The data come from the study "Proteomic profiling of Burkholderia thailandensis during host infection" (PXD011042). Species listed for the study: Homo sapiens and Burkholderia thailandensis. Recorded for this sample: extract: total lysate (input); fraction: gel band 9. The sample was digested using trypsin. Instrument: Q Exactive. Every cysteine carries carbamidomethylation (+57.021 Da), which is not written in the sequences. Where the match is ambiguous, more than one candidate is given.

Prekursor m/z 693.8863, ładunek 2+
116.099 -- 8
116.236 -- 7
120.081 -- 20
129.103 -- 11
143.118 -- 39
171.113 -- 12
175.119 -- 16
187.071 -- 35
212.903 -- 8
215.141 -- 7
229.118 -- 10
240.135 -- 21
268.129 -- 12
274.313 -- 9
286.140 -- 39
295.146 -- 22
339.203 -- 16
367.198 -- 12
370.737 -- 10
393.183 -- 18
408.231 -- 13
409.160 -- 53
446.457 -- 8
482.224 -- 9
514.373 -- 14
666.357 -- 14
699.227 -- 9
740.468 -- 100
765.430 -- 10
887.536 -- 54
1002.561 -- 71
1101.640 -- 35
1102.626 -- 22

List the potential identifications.
EGVVDFPELLLR [99%]

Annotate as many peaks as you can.
120.081	immonium F
175.119	y1
187.071	b2
268.129	b3-18
286.140	b3
367.198	b4-18
370.737	y6^2
482.224	b5-18
514.373	y4
740.468	y6
887.536	y7
1002.561	y8
1101.640	y9

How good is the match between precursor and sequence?
Calculation gives m/z 693.8850, hence an error of +1.9 ppm.

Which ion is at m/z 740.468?
m/z 740.468 = y6; the last 6 residues (PELLLR), charge 1+.